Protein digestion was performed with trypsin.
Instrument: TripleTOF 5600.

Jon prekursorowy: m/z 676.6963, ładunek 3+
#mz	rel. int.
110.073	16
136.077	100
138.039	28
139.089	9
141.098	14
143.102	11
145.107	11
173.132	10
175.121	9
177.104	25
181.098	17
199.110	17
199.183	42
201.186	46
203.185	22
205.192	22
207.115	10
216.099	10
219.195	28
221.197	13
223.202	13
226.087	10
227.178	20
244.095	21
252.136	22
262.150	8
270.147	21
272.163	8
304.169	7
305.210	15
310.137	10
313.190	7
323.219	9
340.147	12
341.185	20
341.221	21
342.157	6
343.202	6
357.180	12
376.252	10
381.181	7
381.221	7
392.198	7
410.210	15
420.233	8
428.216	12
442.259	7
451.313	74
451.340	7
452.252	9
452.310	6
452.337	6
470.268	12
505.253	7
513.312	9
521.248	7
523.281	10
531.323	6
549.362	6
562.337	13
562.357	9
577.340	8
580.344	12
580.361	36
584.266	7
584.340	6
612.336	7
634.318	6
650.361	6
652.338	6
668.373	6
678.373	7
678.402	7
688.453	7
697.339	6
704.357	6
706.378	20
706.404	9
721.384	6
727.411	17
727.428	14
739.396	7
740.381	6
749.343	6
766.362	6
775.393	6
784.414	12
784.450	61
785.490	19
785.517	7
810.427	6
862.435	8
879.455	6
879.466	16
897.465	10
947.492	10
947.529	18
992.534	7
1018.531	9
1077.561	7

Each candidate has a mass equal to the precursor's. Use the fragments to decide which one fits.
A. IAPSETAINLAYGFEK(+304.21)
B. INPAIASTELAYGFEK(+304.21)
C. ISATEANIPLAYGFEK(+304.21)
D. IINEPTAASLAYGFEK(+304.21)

Option D: IINEPTAASLAYGFEK(+304.21).

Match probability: 0.99
Identified fragments:
- Y immonium, 136.077
- a2, 199.183
- b2, 227.178
- int PTA-H2O, 252.136
- int PTA, 270.147
- int ASL, 272.163
- b3, 341.221
- int INE, 357.180
- int PTAAS, 428.216
- y1, 451.313
- b4-H2O, 452.252
- b4, 470.268
- y2-H2O, 562.357
- y2, 580.361
- b6-H2O, 650.361
- b6, 668.373
- b7-H2O, 721.384
- y3, 727.428
- b7, 739.396
- y4, 784.450
- b8, 810.427
- b9-H2O, 879.455
- b9, 897.465
- y5, 947.529
- b10-H2O, 992.534